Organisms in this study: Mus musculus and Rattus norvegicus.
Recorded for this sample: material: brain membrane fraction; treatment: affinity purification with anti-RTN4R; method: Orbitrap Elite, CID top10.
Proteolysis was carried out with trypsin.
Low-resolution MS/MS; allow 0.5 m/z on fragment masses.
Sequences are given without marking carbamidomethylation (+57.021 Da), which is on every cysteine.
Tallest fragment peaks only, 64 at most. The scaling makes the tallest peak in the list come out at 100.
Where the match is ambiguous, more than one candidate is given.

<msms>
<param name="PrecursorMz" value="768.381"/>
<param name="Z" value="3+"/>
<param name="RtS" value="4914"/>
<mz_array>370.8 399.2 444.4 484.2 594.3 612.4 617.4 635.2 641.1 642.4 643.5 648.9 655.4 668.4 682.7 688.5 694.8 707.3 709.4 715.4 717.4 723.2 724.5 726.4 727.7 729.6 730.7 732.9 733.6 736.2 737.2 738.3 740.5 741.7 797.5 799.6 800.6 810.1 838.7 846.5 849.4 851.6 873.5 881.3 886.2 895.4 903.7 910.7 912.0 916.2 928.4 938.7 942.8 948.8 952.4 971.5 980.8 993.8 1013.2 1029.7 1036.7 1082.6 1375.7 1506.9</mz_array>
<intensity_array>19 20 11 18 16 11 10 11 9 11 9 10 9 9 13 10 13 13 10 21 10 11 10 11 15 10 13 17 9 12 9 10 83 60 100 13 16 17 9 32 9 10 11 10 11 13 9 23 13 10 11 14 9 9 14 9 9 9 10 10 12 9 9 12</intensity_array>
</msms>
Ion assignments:
- y7^2, 370.8
- y8^2, 399.2
- y4, 444.4
- b5, 484.2
- b6-H2O, 594.3
- b6, 612.4
- y6, 643.5
- b13-H2O^2, 688.5
- y14^2, 729.6
- y7, 740.5
- y8, 797.5
- y16^2 or b8, 846.5
- y9 or y17^2, 910.7
- b20^2, 1036.7
- y11, 1082.6
- b13-H2O, 1375.7
- b14, 1506.9
Top candidate: (fo)-VGPDSQFSDFLDGLGPAQLVGR
ID confidence: 40%